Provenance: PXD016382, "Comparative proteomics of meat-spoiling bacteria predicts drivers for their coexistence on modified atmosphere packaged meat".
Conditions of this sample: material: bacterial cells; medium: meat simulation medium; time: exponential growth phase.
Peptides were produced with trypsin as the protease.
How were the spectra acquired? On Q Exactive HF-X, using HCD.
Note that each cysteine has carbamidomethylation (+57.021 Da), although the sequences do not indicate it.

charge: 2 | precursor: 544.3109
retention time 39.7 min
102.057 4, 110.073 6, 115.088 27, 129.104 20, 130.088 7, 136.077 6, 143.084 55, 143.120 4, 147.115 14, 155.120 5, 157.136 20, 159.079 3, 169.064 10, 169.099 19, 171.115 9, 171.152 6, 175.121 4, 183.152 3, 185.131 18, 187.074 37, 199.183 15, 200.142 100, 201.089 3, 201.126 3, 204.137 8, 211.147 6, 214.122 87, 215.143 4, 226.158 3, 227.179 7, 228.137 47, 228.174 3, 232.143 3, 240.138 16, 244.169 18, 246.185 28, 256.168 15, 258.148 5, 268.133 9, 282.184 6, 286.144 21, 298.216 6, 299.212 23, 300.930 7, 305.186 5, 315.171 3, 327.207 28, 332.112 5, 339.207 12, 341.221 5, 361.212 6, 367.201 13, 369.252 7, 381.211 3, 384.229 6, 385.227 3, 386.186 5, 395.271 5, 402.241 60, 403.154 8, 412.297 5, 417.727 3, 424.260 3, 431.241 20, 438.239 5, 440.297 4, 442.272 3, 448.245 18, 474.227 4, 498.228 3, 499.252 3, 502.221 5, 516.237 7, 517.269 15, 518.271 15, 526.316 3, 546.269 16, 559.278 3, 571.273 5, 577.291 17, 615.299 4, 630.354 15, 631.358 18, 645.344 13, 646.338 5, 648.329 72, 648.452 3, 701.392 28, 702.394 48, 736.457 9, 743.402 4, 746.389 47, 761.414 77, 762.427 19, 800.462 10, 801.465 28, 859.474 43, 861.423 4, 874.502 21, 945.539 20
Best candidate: AAALLAESDVK [99%]
Elemental formula: C47H82N12O17
Calculated mass: 1086.5921 Da
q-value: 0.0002
Protein match: Deoxyribose-phosphate aldolase (deoC, A0AAW9JNJ1)
Position in protein: 48-58
Taxon: Carnobacterium maltaromaticum
Neutral mass: 1086.607 Da
Residues the ladder does not order: none
Fragment annotation: imm. E (102.057), a2 (115.088), y1-H2O (129.104), y1-NH3 (130.088), b2 (143.084), y1 (147.115), b3 (214.122), y2-H2O (228.174), y2 (246.185), internal AAL (256.168), internal ALL (298.216), a4 (299.212), b4 (327.207), internal ESD (332.112), y3 (361.212), internal AALL (369.252), y7++ (381.211), internal AESD (403.154), a5 (412.297), b5 (440.297), y4 (448.245), y5-H2O (559.278), y5 (577.291), y6 (648.329), y7-H2O (743.402), y7 (761.414), y8 (874.502), y9 (945.539)